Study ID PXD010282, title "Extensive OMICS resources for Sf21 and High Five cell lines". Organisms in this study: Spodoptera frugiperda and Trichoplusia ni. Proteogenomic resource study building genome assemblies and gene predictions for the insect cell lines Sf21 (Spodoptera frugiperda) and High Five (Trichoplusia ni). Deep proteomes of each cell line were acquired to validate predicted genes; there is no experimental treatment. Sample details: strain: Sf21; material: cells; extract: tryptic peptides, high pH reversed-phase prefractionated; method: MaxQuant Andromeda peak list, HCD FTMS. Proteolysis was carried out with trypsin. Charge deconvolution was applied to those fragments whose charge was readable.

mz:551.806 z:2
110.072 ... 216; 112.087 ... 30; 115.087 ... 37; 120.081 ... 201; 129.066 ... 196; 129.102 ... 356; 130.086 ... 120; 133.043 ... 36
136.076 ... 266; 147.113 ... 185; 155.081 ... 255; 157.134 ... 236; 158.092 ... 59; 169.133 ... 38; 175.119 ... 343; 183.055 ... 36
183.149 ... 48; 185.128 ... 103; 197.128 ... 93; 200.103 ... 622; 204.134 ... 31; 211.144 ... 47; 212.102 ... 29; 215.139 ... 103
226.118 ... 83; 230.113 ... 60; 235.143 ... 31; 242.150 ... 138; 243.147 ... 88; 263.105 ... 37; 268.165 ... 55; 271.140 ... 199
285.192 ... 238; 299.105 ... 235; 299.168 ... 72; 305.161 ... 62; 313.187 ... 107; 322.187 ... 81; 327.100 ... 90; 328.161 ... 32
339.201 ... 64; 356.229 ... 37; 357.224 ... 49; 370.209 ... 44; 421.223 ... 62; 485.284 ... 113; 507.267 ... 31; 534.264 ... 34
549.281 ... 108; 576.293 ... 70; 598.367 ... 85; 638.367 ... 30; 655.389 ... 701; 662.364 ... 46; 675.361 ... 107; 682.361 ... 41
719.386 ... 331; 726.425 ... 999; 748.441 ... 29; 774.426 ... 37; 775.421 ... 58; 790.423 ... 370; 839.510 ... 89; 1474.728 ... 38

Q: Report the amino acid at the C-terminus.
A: Residue: arginine (R).

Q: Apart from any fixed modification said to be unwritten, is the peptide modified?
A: Yes. To be listed: oxidation on M10.

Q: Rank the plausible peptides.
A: AGAIAGLQVM[Oxidation]R
ID confidence: 0.99
Other possibilities: n/a

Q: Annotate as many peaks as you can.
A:
imm(R-NH3) 112.09
b2 129.07
y1-NH3 158.09
y1 175.12
b3 200.10
internal GAI 242.15
a4 285.19
b4 313.19
y3-CH4SO 357.22
internal AGLQ 370.21
y3 421.22
y4-CH4SO 485.28
y4 549.28
y5-CH4SO 598.37
y6-CH4SO 655.39
y5 662.36
y6 719.39
y7-CH4SO 726.43
y7 790.42
y8-CH4SO 839.51

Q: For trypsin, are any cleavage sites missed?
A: It has none.